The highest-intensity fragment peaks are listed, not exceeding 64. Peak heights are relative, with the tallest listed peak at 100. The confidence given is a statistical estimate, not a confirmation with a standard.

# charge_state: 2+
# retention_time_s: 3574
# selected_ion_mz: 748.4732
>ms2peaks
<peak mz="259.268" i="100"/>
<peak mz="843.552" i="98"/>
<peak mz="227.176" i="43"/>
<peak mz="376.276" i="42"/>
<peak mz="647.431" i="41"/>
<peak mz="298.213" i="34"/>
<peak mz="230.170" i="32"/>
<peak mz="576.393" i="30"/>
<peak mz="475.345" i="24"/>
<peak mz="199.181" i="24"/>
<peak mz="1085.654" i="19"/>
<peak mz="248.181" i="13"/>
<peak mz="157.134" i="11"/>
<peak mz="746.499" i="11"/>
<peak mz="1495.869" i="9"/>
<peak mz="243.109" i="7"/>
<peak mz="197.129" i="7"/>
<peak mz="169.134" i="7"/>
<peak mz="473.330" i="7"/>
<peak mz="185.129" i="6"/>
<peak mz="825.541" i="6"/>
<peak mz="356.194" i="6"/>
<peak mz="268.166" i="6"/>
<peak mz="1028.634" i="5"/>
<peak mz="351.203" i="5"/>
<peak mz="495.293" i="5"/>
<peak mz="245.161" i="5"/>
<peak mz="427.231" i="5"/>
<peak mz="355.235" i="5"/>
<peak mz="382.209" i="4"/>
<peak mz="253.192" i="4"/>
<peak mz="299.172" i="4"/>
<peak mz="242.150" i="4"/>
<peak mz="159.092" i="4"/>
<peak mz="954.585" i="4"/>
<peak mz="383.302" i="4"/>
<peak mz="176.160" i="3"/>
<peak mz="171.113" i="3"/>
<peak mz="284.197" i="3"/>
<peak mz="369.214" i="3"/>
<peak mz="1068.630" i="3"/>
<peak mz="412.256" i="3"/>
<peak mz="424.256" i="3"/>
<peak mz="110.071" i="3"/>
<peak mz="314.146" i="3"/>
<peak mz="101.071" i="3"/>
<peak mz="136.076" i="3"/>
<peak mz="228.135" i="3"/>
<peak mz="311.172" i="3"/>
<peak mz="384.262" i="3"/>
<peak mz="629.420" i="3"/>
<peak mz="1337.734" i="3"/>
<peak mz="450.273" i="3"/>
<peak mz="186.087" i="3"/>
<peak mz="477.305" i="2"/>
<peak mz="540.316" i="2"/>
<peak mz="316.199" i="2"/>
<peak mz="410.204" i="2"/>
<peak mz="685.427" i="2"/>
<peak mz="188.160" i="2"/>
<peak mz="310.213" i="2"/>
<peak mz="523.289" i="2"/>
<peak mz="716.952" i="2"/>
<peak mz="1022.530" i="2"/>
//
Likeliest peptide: LLAIGGQPVATVK[TMT6plex]
How sure: confident, 99%
Could also be: -
PTMs: a TMT 6/10/11-plex tag on K13; Chemical formula: C66[13C]4H123N16[15N]O18; Theoretical neutral mass: 1494.9337 Da; Bond coverage: 10 of 12; From protein: Metalloregulation DNA-binding stress protein (mrgA, P37960); Observed mass: 1494.932 Da; Order not shown by the fragments: G6-Q7
Assignments: 376.276 is y1 | 475.345 is y2 | 576.393 is y3 | 647.431 is y4 | 746.499 is y5 | 843.552 is y6 | 1028.634 is y8 | 1085.654 is y9 | 227.176 is b2 | 298.213 is b3 | 629.420 is y4-H2O | 825.541 is y6-H2O | 954.585 is y7-NH3 | 477.305 is y7-H2O++ | 1068.630 is y9-NH3 | 199.181 is a2 | 157.134 is int(LA-CO) | 169.134 is int(PV-CO) | 171.113 is int(IG) | 185.129 is int(LA) | 186.087 is int(GQ) | 197.129 is int(PV) | 228.135 is int(IGG) | 242.150 is int(AIG) | 243.109 is int(GGQ) | 268.166 is int(PVA) | 299.172 is int(AIGG) | 355.235 is int(LAIG) | 356.194 is int(IGGQ) | 369.214 is int(PVAT) | 382.209 is int(GQPV) | 101.071 is imm. Q | 230.170 is cleaved tag

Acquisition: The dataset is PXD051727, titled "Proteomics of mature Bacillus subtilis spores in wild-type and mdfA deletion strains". Sample organism: Bacillus subtilis PY79. Conditions of this sample: strain: PY79; material: mature spores; extract: high pH reversed-phase peptide fraction; fraction: 6. Digestion protease: trypsin. Spectrometer: Orbitrap Fusion.